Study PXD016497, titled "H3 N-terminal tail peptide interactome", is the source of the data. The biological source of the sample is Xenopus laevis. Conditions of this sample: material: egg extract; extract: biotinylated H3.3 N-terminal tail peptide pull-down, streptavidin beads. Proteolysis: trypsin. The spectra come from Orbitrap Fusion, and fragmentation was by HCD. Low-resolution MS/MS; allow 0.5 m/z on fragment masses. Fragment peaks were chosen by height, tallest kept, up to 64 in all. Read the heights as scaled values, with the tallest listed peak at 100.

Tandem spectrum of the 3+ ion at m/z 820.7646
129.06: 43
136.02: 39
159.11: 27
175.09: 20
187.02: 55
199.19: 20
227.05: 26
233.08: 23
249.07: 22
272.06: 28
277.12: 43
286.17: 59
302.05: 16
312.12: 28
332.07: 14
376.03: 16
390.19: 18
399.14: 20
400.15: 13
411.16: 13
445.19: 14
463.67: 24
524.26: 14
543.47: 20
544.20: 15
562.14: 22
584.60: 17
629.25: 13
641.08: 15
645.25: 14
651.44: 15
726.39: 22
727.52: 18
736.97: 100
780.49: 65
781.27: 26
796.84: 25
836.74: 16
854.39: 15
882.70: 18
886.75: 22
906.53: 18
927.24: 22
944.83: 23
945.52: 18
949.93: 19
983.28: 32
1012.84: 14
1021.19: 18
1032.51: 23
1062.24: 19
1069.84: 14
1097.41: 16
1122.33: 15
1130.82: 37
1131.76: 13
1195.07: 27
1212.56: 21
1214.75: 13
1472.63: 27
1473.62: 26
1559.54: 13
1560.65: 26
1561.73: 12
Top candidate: SVVLYIILSPYDNEQSDLVHR, 0.99
Elemental formula: C111H174N28O35
Precursor mass error: +0.9 ppm
Intensity explained: 46%
Measured neutral mass: 2459.272 Da
Order not fixed by the main ion series: S1-V2, S16-D17
Peak labels:
y1+: 175.09
y2+: 312.12
y3+: 411.16
y4+: 524.26
y6+: 726.39
y7+: 854.39
y8+: 983.28
y9+: 1097.41
y10+: 1212.56
y12+: 1472.63
y12++: 736.97
y13+: 1559.54
y13++: 780.49
y14++: 836.74
y16++: 949.93
b2+: 187.02
b3+: 286.17
b4+: 399.14
b5+: 562.14
b10++: 543.47
b5-H2O+: 544.20
a2+: 159.11
imm(Y): 136.02
y12+ 13C: 1473.62